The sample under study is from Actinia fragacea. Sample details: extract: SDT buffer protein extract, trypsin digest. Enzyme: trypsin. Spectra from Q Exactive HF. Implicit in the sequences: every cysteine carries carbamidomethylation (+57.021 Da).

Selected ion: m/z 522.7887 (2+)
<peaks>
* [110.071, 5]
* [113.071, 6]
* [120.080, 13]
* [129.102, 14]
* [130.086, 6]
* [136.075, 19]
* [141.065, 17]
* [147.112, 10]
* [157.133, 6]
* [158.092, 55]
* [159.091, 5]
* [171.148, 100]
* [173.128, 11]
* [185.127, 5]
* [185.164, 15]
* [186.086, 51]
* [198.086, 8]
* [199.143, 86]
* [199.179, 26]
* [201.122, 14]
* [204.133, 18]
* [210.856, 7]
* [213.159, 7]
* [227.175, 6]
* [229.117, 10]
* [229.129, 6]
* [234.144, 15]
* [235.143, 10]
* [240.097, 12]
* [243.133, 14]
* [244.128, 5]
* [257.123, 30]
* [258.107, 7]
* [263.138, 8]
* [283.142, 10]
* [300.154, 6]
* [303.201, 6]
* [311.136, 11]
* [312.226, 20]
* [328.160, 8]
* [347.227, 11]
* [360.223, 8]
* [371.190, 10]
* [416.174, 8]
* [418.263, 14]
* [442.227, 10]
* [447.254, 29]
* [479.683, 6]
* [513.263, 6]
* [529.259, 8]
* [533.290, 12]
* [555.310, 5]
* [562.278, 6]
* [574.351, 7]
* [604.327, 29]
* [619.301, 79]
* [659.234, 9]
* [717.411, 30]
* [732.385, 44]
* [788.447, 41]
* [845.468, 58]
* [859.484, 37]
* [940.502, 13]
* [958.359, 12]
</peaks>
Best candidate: NAVDLNIASK
How sure: very high
Intensity explained: 18%
Ion assignments: 158.092 [a2+], 186.086 [b2+], 859.484 [y8+], 234.144 [y2+], 418.263 [y4+], 129.102 [y1-H2O+], 147.112 [y1+], 130.086 [y1-NH3+], 513.263 [b5+]
Another precursor seems to contribute: VVLIGDSGVGK, 2+, precursor 522.31. Ions: 199.143 [b2+], 204.133 [y2+], 303.201 [y3+], 312.226 [b3+], 360.223 [y4+], 447.254 [y5+], 562.278 [y6+], 619.301 [y7+], 732.385 [y8+], 845.468 [y9+]